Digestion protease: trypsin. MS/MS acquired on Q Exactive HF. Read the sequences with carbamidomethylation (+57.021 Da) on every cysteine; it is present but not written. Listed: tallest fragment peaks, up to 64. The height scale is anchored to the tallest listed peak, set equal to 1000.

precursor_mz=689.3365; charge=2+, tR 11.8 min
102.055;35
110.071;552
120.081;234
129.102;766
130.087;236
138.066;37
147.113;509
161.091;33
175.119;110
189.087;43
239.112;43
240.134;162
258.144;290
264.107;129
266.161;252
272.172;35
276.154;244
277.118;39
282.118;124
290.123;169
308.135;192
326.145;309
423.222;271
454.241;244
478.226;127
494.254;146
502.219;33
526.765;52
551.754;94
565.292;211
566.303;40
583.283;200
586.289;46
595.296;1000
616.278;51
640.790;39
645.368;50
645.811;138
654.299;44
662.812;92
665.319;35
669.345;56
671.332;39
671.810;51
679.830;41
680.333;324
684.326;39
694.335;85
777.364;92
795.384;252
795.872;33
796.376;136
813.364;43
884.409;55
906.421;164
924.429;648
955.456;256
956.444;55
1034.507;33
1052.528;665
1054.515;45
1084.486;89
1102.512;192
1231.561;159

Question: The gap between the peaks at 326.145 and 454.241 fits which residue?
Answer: Spacing 128.096 -> lysine (K), residue mass 128.095.

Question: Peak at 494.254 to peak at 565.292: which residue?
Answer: With a residue mass of 71.037, alanine (A) matches the gap of 71.038.

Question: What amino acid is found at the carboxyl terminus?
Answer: K = lysine.

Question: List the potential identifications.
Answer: STHKETEAAFEK - 99%

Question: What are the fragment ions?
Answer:
- imm(E), 102.055
- imm(H), 110.071
- imm(F), 120.081
- y1-H2O, 129.102
- y1-NH3, 130.087
- y1, 147.113
- a2, 161.091
- b2, 189.087
- int TH, 239.112
- y2-H2O, 258.144
- int HK, 266.161
- y2, 276.154
- int FE, 277.118
- b3-H2O, 308.135
- b3, 326.145
- y3, 423.222
- b4, 454.241
- b9^2, 478.226
- y4, 494.254
- y9^2, 526.765
- b10^2, 551.754
- y5, 565.292
- b5, 583.283
- y10-H2O^2, 586.289
- y10^2, 595.296
- b11^2, 616.278
- y11^2, 645.811
- prec-H2O^2, 680.333
- b6, 684.326
- y6, 694.335
- y7-H2O, 777.364
- y7, 795.384
- b7, 813.364
- b8, 884.409
- y8-H2O, 906.421
- y8, 924.429
- b9, 955.456
- y9-H2O, 1034.507
- y9, 1052.528
- b10-H2O, 1084.486
- b10, 1102.512
- b11, 1231.561

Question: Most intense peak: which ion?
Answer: Peak m/z 595.296 -> y10^2: the last 10 residues (HKETEAAFEK), charge 2+.